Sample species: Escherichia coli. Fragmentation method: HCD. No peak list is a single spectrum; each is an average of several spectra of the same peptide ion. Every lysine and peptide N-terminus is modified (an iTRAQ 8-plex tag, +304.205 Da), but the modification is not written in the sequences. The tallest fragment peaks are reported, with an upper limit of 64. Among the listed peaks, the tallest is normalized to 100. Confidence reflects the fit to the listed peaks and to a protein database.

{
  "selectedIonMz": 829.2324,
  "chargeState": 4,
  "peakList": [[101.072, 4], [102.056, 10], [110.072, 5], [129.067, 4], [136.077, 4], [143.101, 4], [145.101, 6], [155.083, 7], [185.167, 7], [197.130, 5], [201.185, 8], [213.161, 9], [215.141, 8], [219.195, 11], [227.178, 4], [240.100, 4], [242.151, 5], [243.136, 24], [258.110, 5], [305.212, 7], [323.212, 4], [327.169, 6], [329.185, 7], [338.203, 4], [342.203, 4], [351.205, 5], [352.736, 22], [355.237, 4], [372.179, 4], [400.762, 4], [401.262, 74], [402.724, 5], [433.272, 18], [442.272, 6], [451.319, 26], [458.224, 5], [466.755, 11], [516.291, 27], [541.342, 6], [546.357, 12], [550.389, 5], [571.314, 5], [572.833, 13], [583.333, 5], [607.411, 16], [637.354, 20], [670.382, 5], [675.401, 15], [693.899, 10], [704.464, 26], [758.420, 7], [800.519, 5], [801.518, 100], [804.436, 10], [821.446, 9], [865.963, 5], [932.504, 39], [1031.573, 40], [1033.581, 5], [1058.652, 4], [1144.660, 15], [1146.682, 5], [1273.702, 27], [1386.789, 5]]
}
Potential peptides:
1. QLEEQVLEIESGAILVISGSLPPGVK, probability 0.99
Modifications: only the fixed ones
Elemental formula: C135[13C]14H253N35[15N]2O46
Intensity explained: 73%
From protein: ATP-dependent 6-phosphofructokinase isozyme 2 (pfkB, P06999)
Residues whose order the peaks leave open: E10-S18, G19-L21
Assignments: immonium Q (101.072) | immonium E (102.056) | GA internal (129.067) | PG internal (155.083) | VL-CO internal (185.167) | VL internal (213.161) | LE-CO internal (215.141) | IL internal (227.178) | EQ-H2O internal (240.100) | GAI internal (242.151) | LE internal (243.136) | EQ internal (258.110) | intact tag (305.212) | SGAI internal (329.185) | VLE internal (342.203) | PPGV internal (351.205) | y4++ (352.736) | GAIL internal (355.237) | LEE internal (372.179) | y5++ (401.262) | b1 (433.272) | y1 (451.319) | b2 (546.357) | y2 (550.389) | y3 (607.411) | b3 (675.401) | y4 (704.464) | y5 (801.518) | b4 (804.436) | b5 (932.504) | b6 (1031.573) | y8 (1058.652) | b7 (1144.660) | b8 (1273.702) | b9 (1386.789)